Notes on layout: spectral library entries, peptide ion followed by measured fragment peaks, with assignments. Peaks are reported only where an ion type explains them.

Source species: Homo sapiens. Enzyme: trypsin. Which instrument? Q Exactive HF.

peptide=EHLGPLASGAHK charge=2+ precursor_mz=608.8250
267.109,100 <b2>
837.459,77 <y9>
249.099,77 <b2-H2O>
950.543,54 <y10>
380.193,41 <b3>
110.071,39 <immonium H>
780.438,31 <y8>
284.172,19 <y2>
362.183,14 <b3-H2O>
129.102,14 <y1-H2O>
499.263,13 <y5>
819.449,12 <y9-H2O>
570.301,12 <y6>
147.113,11 <y1>
599.822,11 <precursor-H2O++>
544.305,10 <y11++>
266.161,10 <y2-H2O>
419.204,9 <b4-H2O>
239.115,9 <a2>
412.231,8 <y4>
251.150,7 <internal HL>
932.533,7 <y10-H2O>
130.087,6 <y1-NH3>
437.215,6 <b4>
762.428,5 <y8-H2O>
223.155,4 <internal HL-CO>
355.209,4 <y3>
683.386,3 <y7>
915.474,3 <b10-H2O>
535.778,3 <b11++>
629.345,3 <b6-H2O>
481.253,3 <y5-H2O>
268.165,2 <internal LGP>
844.428,2 <b9-H2O>
209.104,2 <internal AH>
353.159,2 <internal SGAH>
552.288,2 <y6-H2O>
700.380,2 <b7-H2O>
497.272,2 <internal PLASGA>
647.348,2 <b6>
535.294,2 <y11-H2O++>
1070.535,1 <b11>
862.443,1 <b9>
390.721,1 <y8++>
266.125,1 <internal GAH>
516.259,1 <b5-H2O>
171.113,1 <internal LG>
ID confidence: confident

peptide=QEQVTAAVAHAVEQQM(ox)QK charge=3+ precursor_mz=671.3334
129.102,100 <y1-H2O>
110.071,59 <immonium H>
369.140,38 <b3-NH3>
764.383,37 <y14++>
147.113,32 <y1>
130.086,23 <y1-NH3>
258.111,18 <b2>
732.385,18 <y14-CH4SO++>
977.475,16 <y8>
913.472,16 <y8-CH4SO>
906.438,15 <y7>
557.766,14 <y9++>
1114.522,14 <y9>
880.450,14 <b9-H2O>
678.338,13 <y12++>
240.101,13 <b2-H2O>
241.081,12 <b2-NH3>
230.112,11 <a2>
842.442,11 <y7-CH4SO>
1089.514,10 <b11-NH3>
960.462,10 <y8-NH3>
258.148,10 <y2-NH3>
593.297,9 <y10++>
809.419,9 <b8-H2O>
1185.585,9 <y10>
509.266,9 <b10-H2O++>
386.170,9 <b3>
1168.545,8 <y10-NH3>
713.868,8 <y13++>
244.131,8 <internal TAA>
544.787,8 <b11-H2O++>
ID confidence: confident

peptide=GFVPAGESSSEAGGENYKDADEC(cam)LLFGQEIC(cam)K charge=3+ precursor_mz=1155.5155
205.097,100 <b2>
177.102,71 <a2>
881.419,55 <y7>
734.351,52 <y6>
307.144,48 <y2>
355.161,37 <internal PAGE>
994.506,33 <y8>
129.102,32 <y1-H2O>
120.081,24 <immonium F>
304.166,22 <b3>
1396.667,22 <y11>
420.228,18 <y3>
226.119,16 <internal PAG>
1581.179,15 <y29++>
549.270,14 <y4>
1572.687,14 <y29-NH3++>
1107.574,13 <y9>
442.192,11 <internal PAGES>
147.113,10 <y1>
1697.764,9 <y14>
136.076,8 <immonium Y>
1511.687,8 <y12>
1497.148,7 <y27++>
1395.604,7 <y25-NH3++>
1488.623,6 <y27-NH3++>
289.134,6 <y2-H2O>
315.130,6 <internal GQE>
1532.665,6 <y28++>
1209.049,6 <y21++>
1308.555,5 <y23-NH3++>
677.332,5 <y5>
913.424,5 <y15++>
531.260,5 <y4-H2O>
133.043,5 <immonium C(cam)>
462.199,5 <internal FGQE>
130.086,5 <y1-NH3>
ID confidence: confident